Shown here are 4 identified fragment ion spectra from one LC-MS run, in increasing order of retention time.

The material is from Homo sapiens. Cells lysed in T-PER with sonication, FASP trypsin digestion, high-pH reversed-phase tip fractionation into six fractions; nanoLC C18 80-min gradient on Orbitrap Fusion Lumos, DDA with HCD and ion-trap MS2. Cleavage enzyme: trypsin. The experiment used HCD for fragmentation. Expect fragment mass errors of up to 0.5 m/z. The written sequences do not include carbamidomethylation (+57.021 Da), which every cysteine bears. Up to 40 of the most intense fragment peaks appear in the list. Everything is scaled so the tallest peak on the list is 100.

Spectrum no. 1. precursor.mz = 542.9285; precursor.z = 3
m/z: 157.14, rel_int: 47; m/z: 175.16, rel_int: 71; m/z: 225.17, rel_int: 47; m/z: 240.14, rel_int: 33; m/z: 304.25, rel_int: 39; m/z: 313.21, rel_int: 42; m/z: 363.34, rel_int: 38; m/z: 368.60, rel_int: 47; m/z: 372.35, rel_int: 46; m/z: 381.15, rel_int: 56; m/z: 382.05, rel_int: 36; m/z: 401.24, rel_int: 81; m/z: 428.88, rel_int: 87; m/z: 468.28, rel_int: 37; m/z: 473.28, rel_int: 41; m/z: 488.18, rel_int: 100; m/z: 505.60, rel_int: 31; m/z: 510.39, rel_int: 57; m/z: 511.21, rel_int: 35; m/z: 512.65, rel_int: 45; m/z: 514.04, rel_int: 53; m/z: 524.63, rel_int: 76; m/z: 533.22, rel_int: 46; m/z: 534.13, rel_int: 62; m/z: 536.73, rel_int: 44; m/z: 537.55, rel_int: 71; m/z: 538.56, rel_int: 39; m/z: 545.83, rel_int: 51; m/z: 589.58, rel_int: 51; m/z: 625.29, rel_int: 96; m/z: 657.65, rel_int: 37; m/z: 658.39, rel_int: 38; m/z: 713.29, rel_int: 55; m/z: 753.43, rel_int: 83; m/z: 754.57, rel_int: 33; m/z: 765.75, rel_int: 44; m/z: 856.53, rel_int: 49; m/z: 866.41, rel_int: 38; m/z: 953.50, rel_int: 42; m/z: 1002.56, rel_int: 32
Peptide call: PSQHSHSIQHSPER
Probability correct: 99%
Other contenders: none
Mods: none; Monoisotopic mass: 1625.7659 Da; Share of listed intensity explained: 44%
Identified fragments:
m/z: 157.14, rel_int: 47, assignment: a2 or y1-H2O; m/z: 175.16, rel_int: 71, assignment: y1; m/z: 225.17, rel_int: 47, assignment: ?; m/z: 240.14, rel_int: 33, assignment: ?; m/z: 304.25, rel_int: 39, assignment: y2; m/z: 313.21, rel_int: 42, assignment: b3; m/z: 363.34, rel_int: 38, assignment: ?; m/z: 368.60, rel_int: 47, assignment: ?; m/z: 372.35, rel_int: 46, assignment: ?; m/z: 381.15, rel_int: 56, assignment: b7++; m/z: 382.05, rel_int: 36, assignment: ?; m/z: 401.24, rel_int: 81, assignment: y3; m/z: 428.88, rel_int: 87, assignment: ?; m/z: 468.28, rel_int: 37, assignment: ?; m/z: 473.28, rel_int: 41, assignment: ?; m/z: 488.18, rel_int: 100, assignment: y4; m/z: 505.60, rel_int: 31, assignment: ?; m/z: 510.39, rel_int: 57, assignment: ?; m/z: 511.21, rel_int: 35, assignment: ?; m/z: 512.65, rel_int: 45, assignment: ?; m/z: 514.04, rel_int: 53, assignment: ?; m/z: 524.63, rel_int: 76, assignment: ?; m/z: 533.22, rel_int: 46, assignment: ?; m/z: 534.13, rel_int: 62, assignment: ?; m/z: 536.73, rel_int: 44, assignment: ?; m/z: 537.55, rel_int: 71, assignment: ?; m/z: 538.56, rel_int: 39, assignment: ?; m/z: 545.83, rel_int: 51, assignment: y9++; m/z: 589.58, rel_int: 51, assignment: y10++; m/z: 625.29, rel_int: 96, assignment: y5; m/z: 657.65, rel_int: 37, assignment: ?; m/z: 658.39, rel_int: 38, assignment: ?; m/z: 713.29, rel_int: 55, assignment: ?; m/z: 753.43, rel_int: 83, assignment: y6; m/z: 754.57, rel_int: 33, assignment: y6 isotope; m/z: 765.75, rel_int: 44, assignment: y13++; m/z: 856.53, rel_int: 49, assignment: ?; m/z: 866.41, rel_int: 38, assignment: y7; m/z: 953.50, rel_int: 42, assignment: y8; m/z: 1002.56, rel_int: 32, assignment: b9

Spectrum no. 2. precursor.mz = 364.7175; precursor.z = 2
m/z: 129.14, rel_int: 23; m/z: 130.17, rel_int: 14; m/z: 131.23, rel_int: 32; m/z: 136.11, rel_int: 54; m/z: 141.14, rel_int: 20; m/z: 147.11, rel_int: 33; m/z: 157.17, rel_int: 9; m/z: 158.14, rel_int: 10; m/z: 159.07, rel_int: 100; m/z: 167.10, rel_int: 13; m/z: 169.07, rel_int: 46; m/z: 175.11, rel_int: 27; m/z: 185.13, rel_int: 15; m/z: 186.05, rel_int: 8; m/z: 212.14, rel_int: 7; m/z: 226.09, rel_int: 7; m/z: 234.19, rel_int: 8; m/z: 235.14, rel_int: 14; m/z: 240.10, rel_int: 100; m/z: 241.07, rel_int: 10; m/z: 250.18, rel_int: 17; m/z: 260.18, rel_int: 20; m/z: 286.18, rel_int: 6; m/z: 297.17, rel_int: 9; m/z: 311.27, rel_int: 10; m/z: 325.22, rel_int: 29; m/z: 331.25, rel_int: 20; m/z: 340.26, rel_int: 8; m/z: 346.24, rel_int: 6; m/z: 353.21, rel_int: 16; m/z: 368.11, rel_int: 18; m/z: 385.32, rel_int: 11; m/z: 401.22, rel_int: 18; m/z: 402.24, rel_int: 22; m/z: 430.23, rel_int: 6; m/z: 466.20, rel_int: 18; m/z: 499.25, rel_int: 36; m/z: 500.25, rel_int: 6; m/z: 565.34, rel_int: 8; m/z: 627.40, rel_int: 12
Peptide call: TGAPAAIK
Probability correct: 99%
Other contenders: none
Mods: none; Monoisotopic mass: 727.4228 Da; Share of listed intensity explained: 39%
Identified fragments:
m/z: 129.14, rel_int: 23, assignment: y1-H2O; m/z: 130.17, rel_int: 14, assignment: ?; m/z: 131.23, rel_int: 32, assignment: ?; m/z: 136.11, rel_int: 54, assignment: ?; m/z: 141.14, rel_int: 20, assignment: b2-H2O; m/z: 147.11, rel_int: 33, assignment: y1; m/z: 157.17, rel_int: 9, assignment: ?; m/z: 158.14, rel_int: 10, assignment: ?; m/z: 159.07, rel_int: 100, assignment: b2; m/z: 167.10, rel_int: 13, assignment: ?; m/z: 169.07, rel_int: 46, assignment: ?; m/z: 175.11, rel_int: 27, assignment: ?; m/z: 185.13, rel_int: 15, assignment: ?; m/z: 186.05, rel_int: 8, assignment: ?; m/z: 212.14, rel_int: 7, assignment: b3-H2O; m/z: 226.09, rel_int: 7, assignment: ?; m/z: 234.19, rel_int: 8, assignment: ?; m/z: 235.14, rel_int: 14, assignment: ?; m/z: 240.10, rel_int: 100, assignment: ?; m/z: 241.07, rel_int: 10, assignment: ?; m/z: 250.18, rel_int: 17, assignment: y5++; m/z: 260.18, rel_int: 20, assignment: y2; m/z: 286.18, rel_int: 6, assignment: y6++; m/z: 297.17, rel_int: 9, assignment: ?; m/z: 311.27, rel_int: 10, assignment: ?; m/z: 325.22, rel_int: 29, assignment: ?; m/z: 331.25, rel_int: 20, assignment: y3; m/z: 340.26, rel_int: 8, assignment: ?; m/z: 346.24, rel_int: 6, assignment: ?; m/z: 353.21, rel_int: 16, assignment: ?; m/z: 368.11, rel_int: 18, assignment: ?; m/z: 385.32, rel_int: 11, assignment: ?; m/z: 401.22, rel_int: 18, assignment: ?; m/z: 402.24, rel_int: 22, assignment: y4; m/z: 430.23, rel_int: 6, assignment: ?; m/z: 466.20, rel_int: 18, assignment: ?; m/z: 499.25, rel_int: 36, assignment: y5; m/z: 500.25, rel_int: 6, assignment: y5 isotope; m/z: 565.34, rel_int: 8, assignment: b7-NH3; m/z: 627.40, rel_int: 12, assignment: y7

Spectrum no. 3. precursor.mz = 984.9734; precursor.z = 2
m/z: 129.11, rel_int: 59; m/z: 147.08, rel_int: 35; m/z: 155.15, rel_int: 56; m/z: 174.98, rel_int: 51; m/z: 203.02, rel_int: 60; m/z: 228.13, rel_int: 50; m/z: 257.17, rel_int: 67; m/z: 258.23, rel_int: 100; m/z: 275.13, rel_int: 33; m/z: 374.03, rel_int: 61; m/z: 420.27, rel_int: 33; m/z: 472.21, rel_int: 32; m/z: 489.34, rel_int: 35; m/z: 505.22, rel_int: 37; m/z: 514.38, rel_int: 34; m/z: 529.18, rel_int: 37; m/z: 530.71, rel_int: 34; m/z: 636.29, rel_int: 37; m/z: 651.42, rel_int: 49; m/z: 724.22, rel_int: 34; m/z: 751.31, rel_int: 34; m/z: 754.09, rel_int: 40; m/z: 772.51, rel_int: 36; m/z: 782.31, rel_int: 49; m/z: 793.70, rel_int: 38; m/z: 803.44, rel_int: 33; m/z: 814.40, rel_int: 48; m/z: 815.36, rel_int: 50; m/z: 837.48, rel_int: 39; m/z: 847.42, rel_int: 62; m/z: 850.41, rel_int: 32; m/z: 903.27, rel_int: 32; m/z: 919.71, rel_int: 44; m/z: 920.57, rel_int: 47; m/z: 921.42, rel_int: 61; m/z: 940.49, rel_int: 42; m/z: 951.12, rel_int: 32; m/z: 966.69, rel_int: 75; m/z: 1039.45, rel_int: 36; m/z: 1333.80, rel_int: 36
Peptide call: VMGGQSAGPQHTEAETIQK
Probability correct: 85%
Other contenders: none
Mods: none; Monoisotopic mass: 1967.9371 Da; Share of listed intensity explained: 19%
Identified fragments:
m/z: 129.11, rel_int: 59, assignment: y1-H2O; m/z: 147.08, rel_int: 35, assignment: y1; m/z: 155.15, rel_int: 56, assignment: ?; m/z: 174.98, rel_int: 51, assignment: ?; m/z: 203.02, rel_int: 60, assignment: a2; m/z: 228.13, rel_int: 50, assignment: ?; m/z: 257.17, rel_int: 67, assignment: y2-H2O; m/z: 258.23, rel_int: 100, assignment: ?; m/z: 275.13, rel_int: 33, assignment: y2; m/z: 374.03, rel_int: 61, assignment: ?; m/z: 420.27, rel_int: 33, assignment: ?; m/z: 472.21, rel_int: 32, assignment: ?; m/z: 489.34, rel_int: 35, assignment: y4; m/z: 505.22, rel_int: 37, assignment: ?; m/z: 514.38, rel_int: 34, assignment: ?; m/z: 529.18, rel_int: 37, assignment: ?; m/z: 530.71, rel_int: 34, assignment: ?; m/z: 636.29, rel_int: 37, assignment: ?; m/z: 651.42, rel_int: 49, assignment: ?; m/z: 724.22, rel_int: 34, assignment: ?; m/z: 751.31, rel_int: 34, assignment: ?; m/z: 754.09, rel_int: 40, assignment: ?; m/z: 772.51, rel_int: 36, assignment: ?; m/z: 782.31, rel_int: 49, assignment: ?; m/z: 793.70, rel_int: 38, assignment: ?; m/z: 803.44, rel_int: 33, assignment: ?; m/z: 814.40, rel_int: 48, assignment: ?; m/z: 815.36, rel_int: 50, assignment: ?; m/z: 837.48, rel_int: 39, assignment: ?; m/z: 847.42, rel_int: 62, assignment: ?; m/z: 850.41, rel_int: 32, assignment: ?; m/z: 903.27, rel_int: 32, assignment: ?; m/z: 919.71, rel_int: 44, assignment: y8; m/z: 920.57, rel_int: 47, assignment: ?; m/z: 921.42, rel_int: 61, assignment: ?; m/z: 940.49, rel_int: 42, assignment: ?; m/z: 951.12, rel_int: 32, assignment: ?; m/z: 966.69, rel_int: 75, assignment: ?; m/z: 1039.45, rel_int: 36, assignment: ?; m/z: 1333.80, rel_int: 36, assignment: ?

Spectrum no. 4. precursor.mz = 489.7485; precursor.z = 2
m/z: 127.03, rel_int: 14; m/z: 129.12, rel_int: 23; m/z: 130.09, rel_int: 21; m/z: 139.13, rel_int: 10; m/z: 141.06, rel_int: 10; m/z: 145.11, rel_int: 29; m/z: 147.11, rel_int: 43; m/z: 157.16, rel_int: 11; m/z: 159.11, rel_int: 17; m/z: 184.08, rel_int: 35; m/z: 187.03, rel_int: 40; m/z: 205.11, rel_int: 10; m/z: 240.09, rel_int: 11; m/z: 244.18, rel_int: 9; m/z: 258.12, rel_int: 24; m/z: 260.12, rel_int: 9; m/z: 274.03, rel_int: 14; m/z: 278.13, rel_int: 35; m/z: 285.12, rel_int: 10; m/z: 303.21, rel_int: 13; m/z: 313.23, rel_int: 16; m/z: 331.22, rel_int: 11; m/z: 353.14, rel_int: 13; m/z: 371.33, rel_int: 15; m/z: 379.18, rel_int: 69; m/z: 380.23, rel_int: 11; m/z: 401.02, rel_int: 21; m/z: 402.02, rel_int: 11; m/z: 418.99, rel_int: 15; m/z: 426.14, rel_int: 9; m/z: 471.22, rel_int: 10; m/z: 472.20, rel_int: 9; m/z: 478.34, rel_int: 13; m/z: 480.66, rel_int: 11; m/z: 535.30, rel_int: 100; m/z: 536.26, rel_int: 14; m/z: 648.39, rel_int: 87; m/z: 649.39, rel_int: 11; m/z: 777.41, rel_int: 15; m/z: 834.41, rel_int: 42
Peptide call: GSGELGVTMK
Probability correct: 99%
Other contenders: none
Mods: none; Monoisotopic mass: 977.4852 Da; Share of listed intensity explained: 67%
Identified fragments:
m/z: 127.03, rel_int: 14, assignment: b2-H2O; m/z: 129.12, rel_int: 23, assignment: y1-H2O; m/z: 130.09, rel_int: 21, assignment: ?; m/z: 139.13, rel_int: 10, assignment: ?; m/z: 141.06, rel_int: 10, assignment: ?; m/z: 145.11, rel_int: 29, assignment: b2; m/z: 147.11, rel_int: 43, assignment: y1; m/z: 157.16, rel_int: 11, assignment: ?; m/z: 159.11, rel_int: 17, assignment: ?; m/z: 184.08, rel_int: 35, assignment: b3-H2O; m/z: 187.03, rel_int: 40, assignment: ?; m/z: 205.11, rel_int: 10, assignment: ?; m/z: 240.09, rel_int: 11, assignment: ?; m/z: 244.18, rel_int: 9, assignment: ?; m/z: 258.12, rel_int: 24, assignment: ?; m/z: 260.12, rel_int: 9, assignment: y2-H2O; m/z: 274.03, rel_int: 14, assignment: ?; m/z: 278.13, rel_int: 35, assignment: y2; m/z: 285.12, rel_int: 10, assignment: ?; m/z: 303.21, rel_int: 13, assignment: a4; m/z: 313.23, rel_int: 16, assignment: ?; m/z: 331.22, rel_int: 11, assignment: b4; m/z: 353.14, rel_int: 13, assignment: ?; m/z: 371.33, rel_int: 15, assignment: ?; m/z: 379.18, rel_int: 69, assignment: y3; m/z: 380.23, rel_int: 11, assignment: y3 isotope; m/z: 401.02, rel_int: 21, assignment: ?; m/z: 402.02, rel_int: 11, assignment: ?; m/z: 418.99, rel_int: 15, assignment: ?; m/z: 426.14, rel_int: 9, assignment: b5-H2O; m/z: 471.22, rel_int: 10, assignment: ?; m/z: 472.20, rel_int: 9, assignment: ?; m/z: 478.34, rel_int: 13, assignment: y4; m/z: 480.66, rel_int: 11, assignment: prec-H2O++; m/z: 535.30, rel_int: 100, assignment: y5; m/z: 536.26, rel_int: 14, assignment: y5 isotope; m/z: 648.39, rel_int: 87, assignment: y6; m/z: 649.39, rel_int: 11, assignment: y6 isotope; m/z: 777.41, rel_int: 15, assignment: y7; m/z: 834.41, rel_int: 42, assignment: y8